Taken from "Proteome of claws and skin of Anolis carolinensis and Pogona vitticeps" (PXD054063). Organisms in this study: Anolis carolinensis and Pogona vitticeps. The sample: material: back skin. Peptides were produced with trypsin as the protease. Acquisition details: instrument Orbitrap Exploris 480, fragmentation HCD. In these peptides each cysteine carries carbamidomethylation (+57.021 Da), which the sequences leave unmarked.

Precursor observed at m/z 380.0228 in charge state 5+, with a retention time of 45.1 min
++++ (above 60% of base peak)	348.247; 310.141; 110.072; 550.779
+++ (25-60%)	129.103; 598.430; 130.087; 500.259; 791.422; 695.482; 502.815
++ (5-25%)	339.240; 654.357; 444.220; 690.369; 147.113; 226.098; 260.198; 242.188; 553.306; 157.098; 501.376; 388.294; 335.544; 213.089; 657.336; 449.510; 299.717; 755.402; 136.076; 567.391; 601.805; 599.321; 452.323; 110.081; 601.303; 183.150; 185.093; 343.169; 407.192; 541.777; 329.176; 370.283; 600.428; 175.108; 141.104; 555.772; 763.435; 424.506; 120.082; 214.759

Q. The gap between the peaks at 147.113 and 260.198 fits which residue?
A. Gap: 113.085 | Match: leucine or isoleucine (L/I) | Residue mass: 113.084

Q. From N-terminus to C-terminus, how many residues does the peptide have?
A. It contains 17 residues.

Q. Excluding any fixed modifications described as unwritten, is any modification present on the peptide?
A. None.

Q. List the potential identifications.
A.
- TTARDPIHPPDPPIKLK	99%

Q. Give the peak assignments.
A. y1 at 147.113; y2 at 260.198; y3 at 388.294; y4 at 501.376; y5 at 598.430; y5^2 at 299.717; y6 at 695.482; y6^2 at 348.247; y9^2 at 502.815; y9^3 at 335.544; b7 at 755.402; b11^2 at 601.303; y1-H2O at 129.103; y1-NH3 at 130.087; y2-H2O at 242.188; y3-H2O at 370.283; b2-H2O at 185.093; a2 at 175.108; internal-DP at 213.089; internal-PPD at 310.141; internal-PIK at 339.240; internal-PPDP at 407.192; internal-TARD at 444.220; internal-PIKL at 452.323; internal-PIHPPD at 657.336; imm H at 110.072; b11^2+i at 601.805

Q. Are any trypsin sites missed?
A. Cleavage did not occur after R4 and K15; the total is 2.

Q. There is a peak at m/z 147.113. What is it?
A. For m/z 147.113, the assignment is y1: the last residue (K), charge 1+.

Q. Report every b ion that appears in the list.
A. b7 and b11.